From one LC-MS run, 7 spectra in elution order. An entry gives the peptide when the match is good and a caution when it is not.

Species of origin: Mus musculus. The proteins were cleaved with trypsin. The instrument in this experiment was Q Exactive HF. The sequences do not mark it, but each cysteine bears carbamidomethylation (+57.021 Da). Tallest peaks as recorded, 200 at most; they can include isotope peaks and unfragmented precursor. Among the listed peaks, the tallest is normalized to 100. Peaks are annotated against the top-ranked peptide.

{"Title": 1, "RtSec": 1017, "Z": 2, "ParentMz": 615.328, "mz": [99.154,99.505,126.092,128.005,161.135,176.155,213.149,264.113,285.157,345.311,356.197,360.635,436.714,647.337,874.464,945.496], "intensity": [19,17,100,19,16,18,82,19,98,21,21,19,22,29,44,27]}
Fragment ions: -
Proposed sequence: no confident match

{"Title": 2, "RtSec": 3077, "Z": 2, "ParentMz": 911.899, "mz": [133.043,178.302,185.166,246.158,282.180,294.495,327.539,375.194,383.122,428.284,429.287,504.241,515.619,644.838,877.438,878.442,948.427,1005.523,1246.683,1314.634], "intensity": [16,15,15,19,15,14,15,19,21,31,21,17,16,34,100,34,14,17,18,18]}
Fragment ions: y2 +AR at 246.158, y3 +E at 375.194, y4 +E at 504.241, y7 +PYI at 877.438, imm(C(cam)) at 133.043, y7 iso1 at 878.442
Proposed sequence: EDCSPADK[Acetyl]PYIEEAR isolated at M+1 (prob. 0.35); alternatively [Acetyl]-EDCSPADKPYIEEAR isolated at M+1 (prob. 0.20)
Localization is not certain.

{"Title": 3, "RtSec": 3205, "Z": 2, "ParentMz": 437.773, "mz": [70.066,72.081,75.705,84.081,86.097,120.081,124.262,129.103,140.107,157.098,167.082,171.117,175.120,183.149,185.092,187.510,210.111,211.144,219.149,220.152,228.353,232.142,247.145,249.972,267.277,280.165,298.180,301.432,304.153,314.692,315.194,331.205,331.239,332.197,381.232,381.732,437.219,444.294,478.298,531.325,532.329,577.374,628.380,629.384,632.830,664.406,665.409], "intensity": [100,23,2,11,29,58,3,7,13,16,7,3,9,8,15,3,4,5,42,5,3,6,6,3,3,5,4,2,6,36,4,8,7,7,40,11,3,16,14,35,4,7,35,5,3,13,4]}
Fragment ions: y2 +K[Propionyl]K at 331.239, y3 +F at 478.298, y4 +V at 577.374, y5 +S at 664.406, y6^2 +P at 381.232, b2 +LP at 211.144, b3 +S at 298.180, y1-H2O at 129.103, b3-H2O at 280.165, a2 at 183.149, internal PS-CO at 157.098, internal PS-H2O at 167.082, internal PS at 185.092, internal VF-CO at 219.149, internal VF at 247.145, internal FK[Propionyl] at 332.197, imm(P) at 70.066, imm(V) at 72.081, imm(K-NH3) at 84.081, imm(L/I) at 86.097, imm(F) at 120.081, internal VF-CO iso1 at 220.152, y6^2 iso1 at 381.732, y5 iso1 at 665.409
Proposed sequence: LPSVFK[Propionyl]K (prob. 0.85); alternatively LPSVFKK[Propionyl] (prob. 0.05)
Localization is not certain.

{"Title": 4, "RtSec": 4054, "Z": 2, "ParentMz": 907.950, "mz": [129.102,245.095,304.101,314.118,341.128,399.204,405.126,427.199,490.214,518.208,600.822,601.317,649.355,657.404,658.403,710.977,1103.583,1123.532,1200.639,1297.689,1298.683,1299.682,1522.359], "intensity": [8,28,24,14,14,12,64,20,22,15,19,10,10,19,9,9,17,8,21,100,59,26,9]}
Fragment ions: y6 at 657.404, y10 at 1103.583, y11 +P at 1200.639, y11^2 at 600.822, y12 +P at 1297.689, y12^2 at 649.355, b2 +PM[Oxidation] at 245.095, b3 +C at 405.126, b4 +I at 518.208, b3-CH4SO at 341.128, a4 at 490.214, y6 iso1 at 658.403, y12 iso1 at 1298.683, y12 iso2 at 1299.682
Proposed sequence: PM[Oxidation]CIPPPYADLGK[Acetyl]AAR (prob. 0.90)

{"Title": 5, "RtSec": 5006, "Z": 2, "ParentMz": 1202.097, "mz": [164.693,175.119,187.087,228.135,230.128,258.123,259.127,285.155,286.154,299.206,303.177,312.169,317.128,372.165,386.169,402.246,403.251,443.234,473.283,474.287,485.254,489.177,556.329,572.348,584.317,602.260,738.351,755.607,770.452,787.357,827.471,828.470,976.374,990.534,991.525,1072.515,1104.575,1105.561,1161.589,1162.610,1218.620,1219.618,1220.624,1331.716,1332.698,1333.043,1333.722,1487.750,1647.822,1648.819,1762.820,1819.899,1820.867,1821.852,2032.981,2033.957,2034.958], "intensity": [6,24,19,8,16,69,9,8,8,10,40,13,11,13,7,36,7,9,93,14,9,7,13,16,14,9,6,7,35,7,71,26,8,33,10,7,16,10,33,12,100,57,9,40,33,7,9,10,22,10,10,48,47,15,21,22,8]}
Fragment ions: y1 +R at 175.119, y2 +Q at 303.177, y3 +V at 402.246, y4 +A at 473.283, y5 +V at 572.348, y7 +PT at 770.452, y8 +G at 827.471, y9 +Y at 990.534, y10 +N at 1104.575, y11 +G at 1161.589, y12 +G at 1218.620, y15 +CK[Formyl]L at 1647.822, y20 at 2032.981, b2 +AW at 258.123, b5 +IGG at 485.254, b6 +V at 584.317, b8-H2O at 738.351, a2 at 230.128, internal VQ at 228.135, internal CK[Formyl] at 317.128, internal GDCK[Formyl] at 489.177, b2 iso1 at 259.127, y3 iso1 at 403.251, y4 iso1 at 474.287, y8 iso1 at 828.470, y12 iso1 at 1219.618, y12 iso2 at 1220.624, y15 iso1 at 1648.819
Proposed sequence: AWIGGVGDCK[Formyl]LGGNYGPTVAVQR (prob. 0.90)

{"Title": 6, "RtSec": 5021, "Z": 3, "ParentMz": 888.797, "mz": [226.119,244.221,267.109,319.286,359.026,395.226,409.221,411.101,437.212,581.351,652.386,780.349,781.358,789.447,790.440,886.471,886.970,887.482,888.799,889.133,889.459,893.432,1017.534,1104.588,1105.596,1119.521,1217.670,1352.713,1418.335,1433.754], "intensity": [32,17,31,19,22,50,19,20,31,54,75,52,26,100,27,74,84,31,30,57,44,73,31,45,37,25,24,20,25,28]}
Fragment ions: y4 at 581.351, y5 +A at 652.386, y6 +H at 789.447, y6^2 at 395.226, y9 +SDL at 1104.588, y10 +L at 1217.670, y12 +SE at 1433.754, y16^2 at 886.471, b4 at 437.212, b7 +LDD at 780.349, b8 +L at 893.432, a4 at 409.221, p^3 at 888.799, internal PGA at 226.119, internal EH at 267.109, b7 iso1 at 781.358, y16^2 iso1 at 886.970, p^3 iso1 at 889.133, p^3 iso2 at 889.459, y9 iso1 at 1105.596
Proposed sequence: AVEHLDDLPGALSELSDLHAHK[Formyl]LR (prob. 0.40)

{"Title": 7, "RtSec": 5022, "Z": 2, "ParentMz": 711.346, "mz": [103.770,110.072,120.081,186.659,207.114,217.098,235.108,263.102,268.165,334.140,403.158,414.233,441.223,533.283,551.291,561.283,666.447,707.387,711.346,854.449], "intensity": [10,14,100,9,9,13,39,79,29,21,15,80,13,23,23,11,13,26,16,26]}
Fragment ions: y3 +PK[Acetyl]Q at 414.233, y4 +H at 551.291, y6 +GV at 707.387, y7 +F at 854.449, b2 +FD at 263.102, b3 +A at 334.140, y4-H2O at 533.283, b4-H2O at 403.158, a2 at 235.108, p^2 at 711.346, internal PK[Acetyl] at 268.165, internal FGVH at 441.223, imm(H) at 110.072, imm(F) at 120.081
Proposed sequence: FDASFFGVHPK[Acetyl]Q (prob. 0.99)